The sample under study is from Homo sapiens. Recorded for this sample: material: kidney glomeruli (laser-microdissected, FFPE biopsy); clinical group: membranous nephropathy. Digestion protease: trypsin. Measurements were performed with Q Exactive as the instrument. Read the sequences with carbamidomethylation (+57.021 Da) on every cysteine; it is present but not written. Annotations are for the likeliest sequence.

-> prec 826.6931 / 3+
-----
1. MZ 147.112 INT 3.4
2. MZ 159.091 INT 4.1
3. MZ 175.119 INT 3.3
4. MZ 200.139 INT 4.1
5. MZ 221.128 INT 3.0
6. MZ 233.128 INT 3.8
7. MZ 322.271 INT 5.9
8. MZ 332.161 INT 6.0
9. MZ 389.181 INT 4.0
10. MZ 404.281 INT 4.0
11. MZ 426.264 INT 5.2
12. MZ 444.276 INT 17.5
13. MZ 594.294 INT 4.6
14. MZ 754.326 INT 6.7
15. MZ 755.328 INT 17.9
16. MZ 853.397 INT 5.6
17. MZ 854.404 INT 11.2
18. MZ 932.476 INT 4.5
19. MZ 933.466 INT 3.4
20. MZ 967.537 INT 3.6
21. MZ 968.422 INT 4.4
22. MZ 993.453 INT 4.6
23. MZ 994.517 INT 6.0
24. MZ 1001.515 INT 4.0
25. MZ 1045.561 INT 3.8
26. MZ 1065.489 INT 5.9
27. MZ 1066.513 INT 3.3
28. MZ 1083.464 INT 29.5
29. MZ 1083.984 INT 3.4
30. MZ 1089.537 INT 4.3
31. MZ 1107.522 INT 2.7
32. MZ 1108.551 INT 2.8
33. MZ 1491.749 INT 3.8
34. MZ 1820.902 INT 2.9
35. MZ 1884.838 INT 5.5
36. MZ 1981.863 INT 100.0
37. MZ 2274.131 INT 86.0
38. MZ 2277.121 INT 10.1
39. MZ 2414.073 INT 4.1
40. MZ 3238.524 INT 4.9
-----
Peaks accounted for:
175.12: y1 +R
594.29: y5
754.33: y6 +C
853.40: y7 +V
1884.84: y15
1981.86: y16 +P
854.40: b7
332.16: b3-H2O
221.13: a2
Putative peptide: FTTM(+15.99)PFLFCNVNDVCNFASR with a sodium ion in place of a proton (+21.982 Da); the site is not settled (35%); alternatively FTTMP(+15.99)FLFCNVNDVCNFASR and a sodium ion in place of a proton (+21.982 Da), position not fixed by the fragments (5%)
These differ only in where the modification sits.
Measured neutral mass: 2477.057 Da